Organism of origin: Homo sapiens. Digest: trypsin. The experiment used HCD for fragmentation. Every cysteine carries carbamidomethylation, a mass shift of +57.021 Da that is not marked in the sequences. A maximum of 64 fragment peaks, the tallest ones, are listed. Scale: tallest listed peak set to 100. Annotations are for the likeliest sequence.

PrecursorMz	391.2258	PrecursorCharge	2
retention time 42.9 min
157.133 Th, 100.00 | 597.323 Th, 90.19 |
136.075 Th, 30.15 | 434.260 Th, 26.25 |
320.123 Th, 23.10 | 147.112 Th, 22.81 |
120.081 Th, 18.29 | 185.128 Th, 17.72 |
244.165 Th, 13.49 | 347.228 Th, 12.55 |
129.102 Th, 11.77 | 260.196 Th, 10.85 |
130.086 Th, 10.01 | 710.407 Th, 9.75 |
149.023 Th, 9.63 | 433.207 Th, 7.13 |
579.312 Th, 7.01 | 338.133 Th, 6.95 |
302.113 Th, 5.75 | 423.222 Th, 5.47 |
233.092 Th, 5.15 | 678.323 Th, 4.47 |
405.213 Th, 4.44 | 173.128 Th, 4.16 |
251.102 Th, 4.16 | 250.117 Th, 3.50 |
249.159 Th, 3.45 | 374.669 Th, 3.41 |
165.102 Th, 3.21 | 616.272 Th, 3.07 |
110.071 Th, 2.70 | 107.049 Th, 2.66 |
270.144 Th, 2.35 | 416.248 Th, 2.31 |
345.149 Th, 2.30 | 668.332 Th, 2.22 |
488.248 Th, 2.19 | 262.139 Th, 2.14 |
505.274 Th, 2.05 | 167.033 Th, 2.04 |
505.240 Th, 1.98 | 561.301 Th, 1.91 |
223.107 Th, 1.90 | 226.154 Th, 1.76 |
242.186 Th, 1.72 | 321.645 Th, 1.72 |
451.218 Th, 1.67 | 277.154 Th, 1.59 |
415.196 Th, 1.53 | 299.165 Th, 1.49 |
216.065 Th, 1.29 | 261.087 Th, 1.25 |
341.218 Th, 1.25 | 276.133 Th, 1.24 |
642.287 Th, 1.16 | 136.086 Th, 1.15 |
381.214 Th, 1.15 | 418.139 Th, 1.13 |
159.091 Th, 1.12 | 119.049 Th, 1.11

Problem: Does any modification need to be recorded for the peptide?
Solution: None.

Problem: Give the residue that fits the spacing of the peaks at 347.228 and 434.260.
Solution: The match is serine (S): gap 87.032, residue mass 87.032.

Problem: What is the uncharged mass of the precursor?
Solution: M = (m/z − 1.00728) × 2 = 780.437 Da.

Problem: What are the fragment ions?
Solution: 147.112 is y1 +K, 260.196 is y2 +I, 347.228 is y3 +S, 434.260 is y4 +S, 597.323 is y5 +Y, 299.165 is y5^2, 710.407 is y6 +L, 185.128 is b2 +AL, 129.102 is y1-H2O, 130.086 is y1-NH3, 242.186 is y2-H2O, 416.248 is y4-H2O, 579.312 is y5-H2O, 157.133 is a2, 223.107 is internal-YS-CO, 233.092 is internal-YS-H2O, 249.159 is internal-LY-CO, 251.102 is internal-YS, 277.154 is internal-LY, 320.123 is internal-YSS-H2O, 338.133 is internal-YSS, 451.218 is internal-LYSS, 136.075 is imm Y

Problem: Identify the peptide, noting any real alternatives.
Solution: ALYSSIK
ID confidence: 95%

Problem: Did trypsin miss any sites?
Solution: Missed sites: 0.

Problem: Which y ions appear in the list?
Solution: y1, y2, y3, y4, y5 and y6.

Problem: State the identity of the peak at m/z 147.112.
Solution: m/z 147.112: y1, the last residue (K), charge 1+.

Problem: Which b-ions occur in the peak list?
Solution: b2.